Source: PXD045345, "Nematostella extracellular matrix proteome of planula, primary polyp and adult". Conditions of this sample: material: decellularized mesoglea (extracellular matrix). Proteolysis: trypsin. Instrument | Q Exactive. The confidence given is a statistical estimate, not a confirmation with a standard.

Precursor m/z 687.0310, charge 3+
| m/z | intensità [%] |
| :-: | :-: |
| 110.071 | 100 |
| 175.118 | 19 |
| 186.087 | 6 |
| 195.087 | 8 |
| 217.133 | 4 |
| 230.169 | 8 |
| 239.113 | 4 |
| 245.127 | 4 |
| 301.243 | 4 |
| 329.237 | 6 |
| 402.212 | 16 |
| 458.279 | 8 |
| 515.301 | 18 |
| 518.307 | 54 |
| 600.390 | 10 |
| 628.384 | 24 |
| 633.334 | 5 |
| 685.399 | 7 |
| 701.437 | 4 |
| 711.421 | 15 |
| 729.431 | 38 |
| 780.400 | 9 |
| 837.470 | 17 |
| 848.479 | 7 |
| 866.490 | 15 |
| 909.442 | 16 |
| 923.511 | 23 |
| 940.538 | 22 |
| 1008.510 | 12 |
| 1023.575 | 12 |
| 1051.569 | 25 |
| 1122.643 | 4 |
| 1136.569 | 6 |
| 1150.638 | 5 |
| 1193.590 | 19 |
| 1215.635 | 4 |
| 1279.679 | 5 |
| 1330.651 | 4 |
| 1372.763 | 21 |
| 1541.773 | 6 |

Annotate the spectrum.
175.12: y1
518.31: y4
633.33: y5
780.40: y6
909.44: y7
1008.51: y8
1136.57: y9
1193.59: y10
1330.65: y11
329.24: b1
458.28: b2
515.30: b3
628.38: b4
729.43: b5
866.49: b6
923.51: b7
1051.57: b8
1150.64: b9
1279.68: b10
1541.77: b12
402.21: y3-NH3
711.42: b5-H2O
848.48: b6-H2O
301.24: a1
600.39: a4
701.44: a5
1023.58: a8
1122.64: a9
186.09: int GQ
195.09: int HG
217.13: int PF-CO
239.11: int TH
245.13: int PF
110.07: H immonium
230.17: whole tag

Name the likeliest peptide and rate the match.
[TMT6plex]-VEGITHGQVEFDVPFR
Confidence in the match: 99%

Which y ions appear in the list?
y1, y4, y5, y6, y7, y8, y9, y10 and y11.

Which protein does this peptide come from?
FACT complex subunit (NEMVEDRAFT_v1g247576, A7SV15), residues 798 to 813.

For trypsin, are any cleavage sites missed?
Missed cleavages: none.

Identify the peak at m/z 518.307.
The peak at m/z 518.307 is assigned to y4, which represents the last 4 residues (VPFR), charge 1+.